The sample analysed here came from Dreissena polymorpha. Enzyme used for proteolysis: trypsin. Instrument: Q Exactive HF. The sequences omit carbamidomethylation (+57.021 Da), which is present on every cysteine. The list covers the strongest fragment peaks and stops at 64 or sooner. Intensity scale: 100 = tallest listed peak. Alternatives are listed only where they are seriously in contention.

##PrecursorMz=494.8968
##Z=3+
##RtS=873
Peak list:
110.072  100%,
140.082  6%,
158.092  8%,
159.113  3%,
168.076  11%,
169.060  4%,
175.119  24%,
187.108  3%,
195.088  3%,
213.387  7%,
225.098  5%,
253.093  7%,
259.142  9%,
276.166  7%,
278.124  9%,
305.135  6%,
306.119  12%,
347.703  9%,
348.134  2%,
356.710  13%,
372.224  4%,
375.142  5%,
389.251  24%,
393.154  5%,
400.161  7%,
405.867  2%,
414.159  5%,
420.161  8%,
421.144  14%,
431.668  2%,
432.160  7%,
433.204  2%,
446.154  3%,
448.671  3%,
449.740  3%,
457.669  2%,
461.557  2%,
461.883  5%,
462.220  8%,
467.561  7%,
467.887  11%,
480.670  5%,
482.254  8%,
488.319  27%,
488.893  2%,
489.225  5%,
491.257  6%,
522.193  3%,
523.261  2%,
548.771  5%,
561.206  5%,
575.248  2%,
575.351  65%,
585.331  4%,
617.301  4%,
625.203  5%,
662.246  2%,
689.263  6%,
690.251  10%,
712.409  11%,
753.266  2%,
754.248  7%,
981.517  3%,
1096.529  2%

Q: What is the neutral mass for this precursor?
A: (m/z − 1.00728) × 3 = 1481.669 Da.

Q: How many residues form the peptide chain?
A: It contains 13 residues.

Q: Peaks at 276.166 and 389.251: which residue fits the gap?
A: That is a gap of 113.085, so it matches leucine or isoleucine (L/I) (residue mass 113.084).

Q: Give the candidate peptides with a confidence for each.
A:
1. QGHDM[Oxidation]GEHSVITR	confident

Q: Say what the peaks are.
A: 110.07 -> immonium H | 575.35 -> y(5) | 488.32 -> y(4) | 389.25 -> y(3) | 175.12 -> y(1) | 421.14 -> b(4)-17 | 356.71 -> y(6)^2 | 306.12 -> b(3)-17 | 168.08 -> b(2)-18 | 712.41 -> y(6) | 259.14 -> y(2)-17 | 347.70 -> y(6)-18^2 | 158.09 -> a(2) | 420.16 -> b(4)-18 | 276.17 -> y(2) | 754.25 -> b(7)-17 | 253.09 -> int HD | 305.14 -> b(3)-18 | 491.26 -> y(9)-64^2 | 489.23 -> precursor-17^3 | 225.10 -> int HS | 625.20 -> b(6)-17 | 372.22 -> y(3)-17 | 169.06 -> b(2)-17 | 159.11 -> int SV-28 | 195.09 -> int GH | 446.15 -> b(8)-17^2 | 187.11 -> int SV | 449.74 -> y(8)^2 | 981.52 -> y(9)-64 | 488.89 -> precursor-18^3 | 433.20 -> y(11)^3 | 523.26 -> y(9)^2 | 753.27 -> b(7)-18